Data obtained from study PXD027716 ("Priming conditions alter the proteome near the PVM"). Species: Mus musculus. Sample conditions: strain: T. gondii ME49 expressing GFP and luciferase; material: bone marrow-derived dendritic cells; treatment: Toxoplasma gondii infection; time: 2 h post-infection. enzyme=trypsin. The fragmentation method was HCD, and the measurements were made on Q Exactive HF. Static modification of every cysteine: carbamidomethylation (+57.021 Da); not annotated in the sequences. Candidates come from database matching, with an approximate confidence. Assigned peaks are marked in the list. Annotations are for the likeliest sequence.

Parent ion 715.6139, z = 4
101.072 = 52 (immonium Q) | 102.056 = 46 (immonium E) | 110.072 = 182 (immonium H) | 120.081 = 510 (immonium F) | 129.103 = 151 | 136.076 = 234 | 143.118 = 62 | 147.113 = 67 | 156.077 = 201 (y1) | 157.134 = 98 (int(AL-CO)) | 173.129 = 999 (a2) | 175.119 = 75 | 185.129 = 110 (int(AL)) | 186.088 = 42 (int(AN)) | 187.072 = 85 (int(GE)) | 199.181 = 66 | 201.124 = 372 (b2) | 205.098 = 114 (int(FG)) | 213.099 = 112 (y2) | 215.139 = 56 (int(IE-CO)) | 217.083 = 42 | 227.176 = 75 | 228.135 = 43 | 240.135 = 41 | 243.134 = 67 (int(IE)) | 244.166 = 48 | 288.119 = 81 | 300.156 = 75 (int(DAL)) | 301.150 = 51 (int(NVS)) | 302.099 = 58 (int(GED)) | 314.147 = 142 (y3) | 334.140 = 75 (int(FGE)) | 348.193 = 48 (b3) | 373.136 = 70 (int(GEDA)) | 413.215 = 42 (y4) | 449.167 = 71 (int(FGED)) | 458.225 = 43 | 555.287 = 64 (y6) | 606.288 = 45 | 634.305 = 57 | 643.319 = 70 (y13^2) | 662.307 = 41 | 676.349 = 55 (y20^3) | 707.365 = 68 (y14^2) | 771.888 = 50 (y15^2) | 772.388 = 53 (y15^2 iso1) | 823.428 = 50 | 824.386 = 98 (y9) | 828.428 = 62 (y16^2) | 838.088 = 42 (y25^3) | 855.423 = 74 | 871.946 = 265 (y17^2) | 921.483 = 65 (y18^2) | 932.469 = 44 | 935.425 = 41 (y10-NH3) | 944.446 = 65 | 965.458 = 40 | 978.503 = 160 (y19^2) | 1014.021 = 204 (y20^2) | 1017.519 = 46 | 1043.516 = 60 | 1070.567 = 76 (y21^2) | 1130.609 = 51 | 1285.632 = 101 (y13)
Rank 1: SIFGEDALANVSIEKPVHQGPDAAVTGH, confident, 99%
Elemental formula: C125H195N35O42; Calculated mass: 2858.4199 Da; Mass error: +2.3 ppm; Share of listed intensity explained: 76%; Peptide ends: one end was not made by the enzyme; Stretches of unproven order: S1-I2, G4-A7, P16-Q19, G20-D22